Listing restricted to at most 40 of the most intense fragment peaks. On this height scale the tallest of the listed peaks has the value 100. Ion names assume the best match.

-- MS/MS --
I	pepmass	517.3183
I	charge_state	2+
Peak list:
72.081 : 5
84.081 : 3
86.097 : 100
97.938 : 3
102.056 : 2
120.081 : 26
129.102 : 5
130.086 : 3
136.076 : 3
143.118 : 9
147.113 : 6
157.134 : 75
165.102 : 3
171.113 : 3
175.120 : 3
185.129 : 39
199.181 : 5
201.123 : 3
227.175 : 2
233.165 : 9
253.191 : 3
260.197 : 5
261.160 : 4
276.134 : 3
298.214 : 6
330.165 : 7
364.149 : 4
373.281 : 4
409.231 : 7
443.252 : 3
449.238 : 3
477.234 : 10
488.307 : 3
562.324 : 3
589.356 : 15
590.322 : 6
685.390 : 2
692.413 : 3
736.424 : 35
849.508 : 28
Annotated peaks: {"y1 +K": 147.113, "y2 +I": 260.197, "y3 +L": 373.281, "y4 +D": 488.307, "y5 +T": 589.356, "y6 +F": 736.424, "y7 +L": 849.508, "b2 +AL": 185.129, "b3 +L": 298.214, "y1-H2O": 129.102, "y1-NH3": 130.086, "a2": 157.134, "int. LL-CO": 199.181, "int. LL": 227.175, "int. LF-CO": 233.165, "int. LF": 261.160, "int. TDL": 330.165, "int. FTD": 364.149, "int. TDLI": 443.252, "int. LFTD": 477.234, "imm K-NH3": 84.081, "imm L/I": 86.097, "imm F": 120.081}
First choice: ALLFTDLIK (0.99)
Modifications: none | Calculated mass: 1032.6219 Da | Error: +0.1 ppm | Bonds covered: 7 of 8 | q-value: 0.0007 | Species: Nematostella vectensis | Order not shown by the fragments: A1-L2

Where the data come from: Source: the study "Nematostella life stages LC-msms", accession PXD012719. Organism of origin: Nematostella vectensis. Proteins were cut into peptides with trypsin. Data were collected on Q Exactive. Where isotope peaks gave a fragment's charge, it was converted to its singly charged m/z.